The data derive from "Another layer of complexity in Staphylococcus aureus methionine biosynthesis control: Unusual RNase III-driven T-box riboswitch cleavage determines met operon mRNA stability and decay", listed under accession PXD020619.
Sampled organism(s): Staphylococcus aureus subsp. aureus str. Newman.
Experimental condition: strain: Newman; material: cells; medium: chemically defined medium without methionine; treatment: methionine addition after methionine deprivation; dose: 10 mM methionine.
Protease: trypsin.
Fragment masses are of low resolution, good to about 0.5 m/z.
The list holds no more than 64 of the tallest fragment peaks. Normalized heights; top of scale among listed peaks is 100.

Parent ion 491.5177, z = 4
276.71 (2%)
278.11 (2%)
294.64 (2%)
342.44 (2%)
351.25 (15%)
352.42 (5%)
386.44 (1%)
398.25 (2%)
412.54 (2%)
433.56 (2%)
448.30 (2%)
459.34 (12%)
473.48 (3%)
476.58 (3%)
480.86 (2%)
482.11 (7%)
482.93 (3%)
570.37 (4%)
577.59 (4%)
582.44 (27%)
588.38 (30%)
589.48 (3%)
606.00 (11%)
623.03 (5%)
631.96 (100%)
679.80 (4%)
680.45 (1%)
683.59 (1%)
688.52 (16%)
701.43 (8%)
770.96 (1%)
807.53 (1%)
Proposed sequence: LAEEKGHEIVGVIENTPK
Estimated confidence: 90%
Alternatives: -
Modified residues: none
Formula: C86H143N23O29
Theoretical neutral mass: 1962.0422 Da
Explained intensity: 78%
Cleavages seen: 4 of 17
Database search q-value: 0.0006
Organism: Staphylococcus aureus
Precursor neutral mass: 1962.042 Da
Residues whose order the peaks leave open: L1-G11, N15-K18
Annotation:
mz,ion
459.34,y(4)
588.38,y(5)
294.64,y(5)++
701.43,y(6)
351.25,y(6)++
582.44,b(11)++
631.96,b(12)++
688.52,b(13)++
570.37,y(5)-H2O
623.03,b(12)-H2O++
589.48,y(5) 13C